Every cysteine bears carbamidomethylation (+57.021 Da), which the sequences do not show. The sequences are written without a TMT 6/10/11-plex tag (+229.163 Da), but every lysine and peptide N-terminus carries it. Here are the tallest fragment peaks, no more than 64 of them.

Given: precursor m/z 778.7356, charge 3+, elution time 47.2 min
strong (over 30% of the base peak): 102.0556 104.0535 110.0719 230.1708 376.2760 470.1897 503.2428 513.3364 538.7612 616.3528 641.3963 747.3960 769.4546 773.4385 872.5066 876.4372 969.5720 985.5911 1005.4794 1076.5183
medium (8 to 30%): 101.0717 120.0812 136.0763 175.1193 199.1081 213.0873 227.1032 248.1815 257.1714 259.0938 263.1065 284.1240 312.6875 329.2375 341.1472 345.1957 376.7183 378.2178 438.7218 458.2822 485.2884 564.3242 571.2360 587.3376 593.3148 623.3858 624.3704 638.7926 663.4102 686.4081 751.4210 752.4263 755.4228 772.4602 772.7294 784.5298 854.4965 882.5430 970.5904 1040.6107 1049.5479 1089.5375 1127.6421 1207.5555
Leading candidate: DISAMEEAMSASLQQHK (secure)
Modifications: only the fixed ones
Formula: C92[13C]8H166N24[15N]2O33S2
Theoretical neutral mass: 2333.1761 Da
Precursor mass error: +3.8 ppm
Intensity explained: 57%
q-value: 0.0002
Taxon: Rattus norvegicus
Matched peaks:
y1: 376.2760
y2: 513.3364
y2(2+): 257.1714
y3: 641.3963
y4: 769.4546
y5: 882.5430
y6: 969.5720
y6(2+): 485.2884
y7: 1040.6107
y8: 1127.6421
y8(2+): 564.3242
b1: 345.1957
b2: 458.2822
b4: 616.3528
b5: 747.3960
b6: 876.4372
b7: 1005.4794
b8: 1076.5183
b9: 1207.5555
y3-H2O: 623.3858
y3-NH3: 624.3704
y3-NH3(2+): 312.6875
y4-NH3: 752.4263
y4-NH3(2+): 376.7183
precursor-H2O(3+): 772.7294
int. EE: 259.0938
imm Q: 101.0717
imm E: 102.0556
imm M: 104.0535
imm H: 110.0719
tag ion: 230.1708

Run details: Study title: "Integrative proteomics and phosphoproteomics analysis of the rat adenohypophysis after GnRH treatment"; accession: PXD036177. Organism(s): Rattus norvegicus. The peptides come from proteins digested with trypsin. Precursors were fragmented using HCD; instrument: Q Exactive HF.